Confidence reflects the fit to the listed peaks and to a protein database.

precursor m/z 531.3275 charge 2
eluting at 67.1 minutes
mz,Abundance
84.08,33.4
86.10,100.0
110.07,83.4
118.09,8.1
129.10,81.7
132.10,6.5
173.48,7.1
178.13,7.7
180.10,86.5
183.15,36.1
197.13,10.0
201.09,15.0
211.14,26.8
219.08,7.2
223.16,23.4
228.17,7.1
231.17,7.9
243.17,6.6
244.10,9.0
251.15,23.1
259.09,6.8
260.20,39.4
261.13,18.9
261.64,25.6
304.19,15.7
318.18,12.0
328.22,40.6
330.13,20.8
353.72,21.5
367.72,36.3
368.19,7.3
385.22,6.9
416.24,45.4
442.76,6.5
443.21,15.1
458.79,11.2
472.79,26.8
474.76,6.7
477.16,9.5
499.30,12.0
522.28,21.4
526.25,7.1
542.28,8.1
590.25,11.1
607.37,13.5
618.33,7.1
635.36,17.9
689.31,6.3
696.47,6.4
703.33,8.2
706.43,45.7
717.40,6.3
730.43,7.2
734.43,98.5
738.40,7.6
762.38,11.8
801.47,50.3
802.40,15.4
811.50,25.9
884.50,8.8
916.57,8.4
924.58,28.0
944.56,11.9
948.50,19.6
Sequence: HLDRLVPLV
How sure: 99%
PTMs: none
Chemical formula: C49H84N14O12
Matched intensity: 56%
Bond coverage: 8 of 8
Protein match: Cullin-associated NEDD8-dissociated protein 2 (CAND2, O75155)
Location: 255-263
Taxon: Homo sapiens
Neutral mass: 1060.640 Da
Order taken from the database: none
Annotation:
118.09: y1
231.17: y2
328.22: y3
696.47: y6
811.50: y7
924.58: y8
251.15: b2
522.28: b4
261.64: b4^2+
635.36: b5
318.18: b5^2+
734.43: b6
367.72: b6^2+
416.24: b7^2+
944.56: b8
472.79: b8^2+
618.33: b5-17
717.40: b6-17
223.16: a2
607.37: a5
706.43: a6
916.57: a8
183.15: int. PL-28
197.13: int. VP
211.14: int. PL
385.22: int. LDR
86.10: immonium L/I
110.07: immonium H
Apparently also in the isolation window: IM[Oxidation]AEELVKL, 2+, precursor 531.30. Ions: y1 132.10, y2 260.20, b2 261.13, b5 590.25, b6 703.33, y6 730.43, y7 801.47, b7 802.40, y8 948.50

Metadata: The biological material was derived from Homo sapiens. Recorded for this sample: run type: fraction series; strain: SK-N-MC expressing HLA-A*02:01; material: cells; health: Ewing sarcoma; treatment: interferon gamma; dose: 100 IU/mL; time: 24 h; extract: HLA class I peptides (bb7.2 immunoprecipitation); fraction: 6. Protease digestion: not performed. How were the spectra acquired? On Orbitrap Fusion, using HCD.